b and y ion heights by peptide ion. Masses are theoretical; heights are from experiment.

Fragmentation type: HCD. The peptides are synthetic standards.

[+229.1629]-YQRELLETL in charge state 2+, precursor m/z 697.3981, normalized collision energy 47
132.102   45 <y1+>
233.150   35 <y2+>
393.234   100 <b1+>
403.722   58 <b4++>
460.264   28 <b5++>
516.806   17 <b6++>
521.292   67 <b2+>
581.327   15 <b7++>
677.393   8 <b3+>
806.436   12 <b4+>
919.520   5 <b5+>

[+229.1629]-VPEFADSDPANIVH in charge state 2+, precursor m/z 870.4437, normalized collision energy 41
156.077   100 <y1+>
255.145   27 <y2+>
329.239   64 <b1+>
368.229   10 <y3+>
426.291   3 <b2+>
555.334   27 <b3+>
650.362   2 <y6+>
702.402   20 <b4+>
773.440   10 <b5+>
888.466   14 <b6+>
975.498   4 <b7+>
1090.525   35 <b8+>
1258.615   2 <b10+>
1372.658   2 <b11+>

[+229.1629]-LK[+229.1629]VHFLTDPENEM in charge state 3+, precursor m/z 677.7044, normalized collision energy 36
150.058   13 <y1+>
279.101   1 <y2+>
343.254   4 <b1+>
350.760   4 <b2++>
393.144   3 <y3+>
400.294   7 <b3++>
468.823   49 <b4++>
542.358   43 <b5++>
598.900   28 <b6++>
619.239   2 <y5+>
649.423   11 <b7++>
700.512   5 <b2+>
706.937   100 <b8++>
755.463   3 <b9++>
799.581   3 <b3+>
819.985   11 <b10++>
877.006   3 <b11++>
936.639   3 <b4+>
1083.708   1 <b5+>
1412.867   1 <b8+>

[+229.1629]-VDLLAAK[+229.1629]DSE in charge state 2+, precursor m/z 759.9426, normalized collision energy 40
329.239   28 <b1+>
444.266   100 <b2+>
557.350   43 <b3+>
585.387   5 <b7++>
642.900   17 <b8++>
670.434   31 <b4+>
707.377   13 <y4+>
741.471   26 <b5+>
778.414   17 <y5+>
812.508   13 <b6+>
849.452   15 <y6+>
962.536   7 <y7+>
1075.620   7 <y8+>
1190.647   7 <y9+>

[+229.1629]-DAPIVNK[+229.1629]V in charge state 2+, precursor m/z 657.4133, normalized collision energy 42
345.197   100 <b1+>
416.234   58 <b2+>
449.800   1 <y6++>
475.344   17 <y2+>
513.287   25 <b3+>
589.387   37 <y3+>
598.874   5 <b7++>
626.371   38 <b4+>
688.456   25 <y4+>
725.440   19 <b5+>
801.540   5 <y5+>
839.482   10 <b6+>
898.592   25 <y6+>
969.629   13 <y7+>

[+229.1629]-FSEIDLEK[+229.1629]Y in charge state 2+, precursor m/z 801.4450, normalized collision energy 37
377.239   30 <b1+>
464.271   19 <b2+>
539.339   39 <y2+>
593.313   54 <b3+>
668.382   19 <y3+>
706.397   17 <b4+>
710.908   11 <b8++>
781.466   42 <y4+>
821.424   100 <b5+>
896.493   21 <y5+>
934.508   17 <b6+>
1009.577   12 <y6+>
1063.551   24 <b7+>
1138.619   4 <y7+>
1225.651   15 <y8+>

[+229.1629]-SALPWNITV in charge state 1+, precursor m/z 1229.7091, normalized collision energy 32
219.134   1 <y2+>
317.202   8 <b1+>
388.239   48 <b2+>
501.323   100 <b3+>
598.376   6 <b4+>
729.393   8 <y6+>
784.456   12 <b5+>
842.477   2 <y7+>
898.498   29 <b6+>
1011.582   14 <b7+>
1112.630   4 <b8+>